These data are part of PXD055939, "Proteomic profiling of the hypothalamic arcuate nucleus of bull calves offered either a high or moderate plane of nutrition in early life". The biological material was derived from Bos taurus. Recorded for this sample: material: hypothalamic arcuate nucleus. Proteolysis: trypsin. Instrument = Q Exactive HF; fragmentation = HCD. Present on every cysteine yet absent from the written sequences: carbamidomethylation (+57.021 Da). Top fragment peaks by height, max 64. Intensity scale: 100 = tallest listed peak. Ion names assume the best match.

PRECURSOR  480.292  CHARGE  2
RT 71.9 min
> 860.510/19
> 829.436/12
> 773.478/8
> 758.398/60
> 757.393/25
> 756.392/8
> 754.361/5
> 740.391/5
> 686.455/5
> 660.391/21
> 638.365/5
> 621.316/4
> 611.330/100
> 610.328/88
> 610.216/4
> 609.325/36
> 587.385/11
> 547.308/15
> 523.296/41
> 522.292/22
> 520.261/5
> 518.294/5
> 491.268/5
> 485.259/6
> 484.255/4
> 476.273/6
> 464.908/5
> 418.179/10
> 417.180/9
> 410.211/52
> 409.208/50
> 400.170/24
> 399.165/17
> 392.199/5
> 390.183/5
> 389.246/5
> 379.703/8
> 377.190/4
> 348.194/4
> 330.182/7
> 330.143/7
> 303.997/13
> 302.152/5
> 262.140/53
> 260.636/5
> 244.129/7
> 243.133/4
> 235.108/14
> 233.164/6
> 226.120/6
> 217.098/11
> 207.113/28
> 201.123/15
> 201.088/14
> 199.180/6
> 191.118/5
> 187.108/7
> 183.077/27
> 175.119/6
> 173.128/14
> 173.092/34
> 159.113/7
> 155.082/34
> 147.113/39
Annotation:
- y1 +K, 147.113
- y4 +SLE, 476.273
- y5 +A, 547.308
- y6 +L, 660.391
- y7 +I, 773.478
- y8 +S, 860.510
- b2 +VS, 187.108
- a2, 159.113
Top hit: VSILASLEK (90%)
PTMs: none | Molecular formula: C43H78N10O14 | Intensity explained: 11% | Protein match: Protein kinase cAMP-dependent type I regulatory subunit beta (PRKAR1B, A0A3Q1MCI6) | Species: Bos taurus | Order taken from the database: S6-E8
Probably mixed in: EAFSLFDK, 2+, precursor 478.74. Ions: b2 201.088, y2 262.140, y3 409.208, y4 522.292, y5 609.325, y6 756.392